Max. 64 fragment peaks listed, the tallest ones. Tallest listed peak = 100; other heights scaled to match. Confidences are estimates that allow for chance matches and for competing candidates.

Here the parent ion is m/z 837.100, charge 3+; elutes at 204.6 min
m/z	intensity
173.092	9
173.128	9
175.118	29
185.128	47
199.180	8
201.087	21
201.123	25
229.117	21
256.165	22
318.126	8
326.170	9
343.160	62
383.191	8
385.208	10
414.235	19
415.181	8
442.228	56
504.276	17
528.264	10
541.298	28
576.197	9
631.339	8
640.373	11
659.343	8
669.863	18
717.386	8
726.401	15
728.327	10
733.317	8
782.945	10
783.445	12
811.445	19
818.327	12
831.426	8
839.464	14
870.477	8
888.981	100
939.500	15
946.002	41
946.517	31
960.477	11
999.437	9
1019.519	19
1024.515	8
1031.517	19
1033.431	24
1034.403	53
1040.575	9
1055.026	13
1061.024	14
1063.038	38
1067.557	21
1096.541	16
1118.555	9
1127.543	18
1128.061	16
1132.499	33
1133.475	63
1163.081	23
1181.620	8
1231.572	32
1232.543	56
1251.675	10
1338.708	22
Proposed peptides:
#1 ALAESM[Oxidation]NPDLLSAIQQH[Carbamidomethyl]ISIER | 40%
#2 anything else | 60%
Precursor neutral mass: 2508.278 Da
Peak identities:
| m/z | ion |
|---|---|
| 175.118 | y(1) |
| 504.276 | y(4) |
| 811.445 | y(6) |
| 939.500 | y(7) |
| 1067.557 | y(8) |
| 1251.675 | y(10) |
| 1338.708 | y(11) |
| 669.863 | y(11)(2+) |
| 726.401 | y(12)(2+) |
| 782.945 | y(13)(2+) |
| 888.981 | y(15)(2+) |
| 946.002 | y(16)(2+) |
| 1019.519 | y(17)(2+) |
| 1063.038 | y(18)(2+) |
| 1163.081 | y(20)(2+) |
| 185.128 | b(2) |
| 256.165 | b(3) |
| 385.208 | b(4) |
| 733.317 | b(7) |
| 1118.555 | y(19)-H2O(2+) |
| 831.426 | parent-NH3(3+) |
| 326.170 | int PDL |
| 783.445 | y(13)(2+) M+1 |

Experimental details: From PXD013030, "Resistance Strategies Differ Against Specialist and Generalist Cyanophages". Recorded for this sample: organism: Synechococcus; treatment: cyanophage infection. Protease used: trypsin. Peptides were fragmented with HCD and the spectra were recorded on Q Exactive.